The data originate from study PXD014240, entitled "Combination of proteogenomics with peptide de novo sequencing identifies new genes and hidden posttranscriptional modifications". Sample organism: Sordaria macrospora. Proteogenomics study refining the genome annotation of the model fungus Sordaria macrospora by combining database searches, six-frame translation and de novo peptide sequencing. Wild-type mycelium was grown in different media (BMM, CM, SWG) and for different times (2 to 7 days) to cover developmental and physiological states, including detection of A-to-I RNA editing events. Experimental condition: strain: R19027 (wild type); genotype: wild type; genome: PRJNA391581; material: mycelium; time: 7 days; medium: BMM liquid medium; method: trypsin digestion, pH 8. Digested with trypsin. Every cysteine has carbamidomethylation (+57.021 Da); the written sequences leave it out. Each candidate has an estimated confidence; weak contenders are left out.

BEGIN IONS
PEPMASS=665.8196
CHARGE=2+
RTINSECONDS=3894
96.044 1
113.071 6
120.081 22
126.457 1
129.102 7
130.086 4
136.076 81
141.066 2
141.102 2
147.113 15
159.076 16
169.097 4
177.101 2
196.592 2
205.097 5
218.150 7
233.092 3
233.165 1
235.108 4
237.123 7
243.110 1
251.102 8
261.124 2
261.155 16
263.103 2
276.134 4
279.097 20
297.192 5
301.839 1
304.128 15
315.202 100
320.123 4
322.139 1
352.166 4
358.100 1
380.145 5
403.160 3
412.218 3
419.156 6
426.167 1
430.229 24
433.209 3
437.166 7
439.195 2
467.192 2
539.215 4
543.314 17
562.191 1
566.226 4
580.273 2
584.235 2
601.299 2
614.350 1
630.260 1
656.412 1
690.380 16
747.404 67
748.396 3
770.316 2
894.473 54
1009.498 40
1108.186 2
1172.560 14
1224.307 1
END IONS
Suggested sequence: GTYDFGFIDPAK 0.99
Formula: C63H87N13O19; Calculated mass: 1329.6241 Da; Precursor mass error: +0.4 ppm; Bond coverage: 10 of 11; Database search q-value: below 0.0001; Protein: Putative aspartyl protease (etp, Q870M3); Position in protein: 283-294
Annotated peaks: immonium F (120.081), y1-H2O (129.102), y1-NH3 (130.086), immonium Y (136.076), b2-H2O (141.066), int(PA-CO) (141.102), y1 (147.113), b2 (159.076), int(PA) (169.097), int(FG-CO) (177.101), int(FG) (205.097), y2 (218.150), int(DF-CO) (235.108), int(YD-CO) (251.102), int(DF) (263.103), int(YD) (279.097), y3-H2O (297.192), b3-H2O (304.128), y3 (315.202), int(DFG) (320.123), b3 (322.139), int(FGF) (352.166), int(TYD) (380.145), y4-H2O (412.218), b4-H2O (419.156), int(YDF) (426.167), y4 (430.229), int(GFID) (433.209), b4 (437.166), int(DFGF) (467.192), y5 (543.314), b5-H2O (566.226), b5 (584.235), y6 (690.380), y7 (747.404), b7-H2O (770.316), y8 (894.473), y9 (1009.498), y10 (1172.560)